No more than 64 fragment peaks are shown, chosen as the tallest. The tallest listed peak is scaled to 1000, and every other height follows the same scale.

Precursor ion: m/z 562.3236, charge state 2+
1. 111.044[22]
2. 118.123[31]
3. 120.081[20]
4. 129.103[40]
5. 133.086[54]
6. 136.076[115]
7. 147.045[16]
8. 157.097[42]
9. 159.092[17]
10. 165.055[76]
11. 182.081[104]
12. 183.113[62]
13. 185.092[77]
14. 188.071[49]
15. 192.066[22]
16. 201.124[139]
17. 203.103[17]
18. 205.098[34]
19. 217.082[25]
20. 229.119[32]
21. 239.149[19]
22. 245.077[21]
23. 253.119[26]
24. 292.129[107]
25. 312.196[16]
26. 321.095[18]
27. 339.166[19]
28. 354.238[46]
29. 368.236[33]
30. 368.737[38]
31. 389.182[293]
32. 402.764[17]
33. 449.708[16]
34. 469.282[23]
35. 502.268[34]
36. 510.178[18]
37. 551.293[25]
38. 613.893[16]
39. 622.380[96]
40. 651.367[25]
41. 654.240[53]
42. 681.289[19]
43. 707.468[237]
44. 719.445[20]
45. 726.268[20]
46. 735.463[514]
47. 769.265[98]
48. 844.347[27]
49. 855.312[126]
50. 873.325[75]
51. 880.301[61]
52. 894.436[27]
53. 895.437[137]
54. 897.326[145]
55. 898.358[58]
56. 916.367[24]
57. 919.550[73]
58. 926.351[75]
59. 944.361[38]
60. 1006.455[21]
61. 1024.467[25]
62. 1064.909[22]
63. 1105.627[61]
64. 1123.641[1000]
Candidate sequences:
  RVKTHLPSW [secure, 99%]
PTMs: none | Precursor mass error: +2.5 ppm | Intensity explained: 51% | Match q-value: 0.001 | Protein: Zinc finger protein 22 (ZNF22, P17026) | Protein positions: 203-211 | Measured neutral mass: 1122.633 Da
Interpreted peaks:
159.092,imm W
205.098,y1
239.149,b2-NH3
292.129,y2
368.236,b6++
389.182,y3
502.268,y4
622.380,b5
707.468,a6
735.463,b6
919.550,b8
1123.641,prec

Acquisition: The sample was obtained from Homo sapiens. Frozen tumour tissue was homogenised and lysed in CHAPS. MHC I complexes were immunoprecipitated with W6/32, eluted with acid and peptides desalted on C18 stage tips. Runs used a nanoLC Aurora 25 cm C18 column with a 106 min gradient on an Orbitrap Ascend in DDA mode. The peptides were not produced by a protease digestion step. Run on Orbitrap Ascend.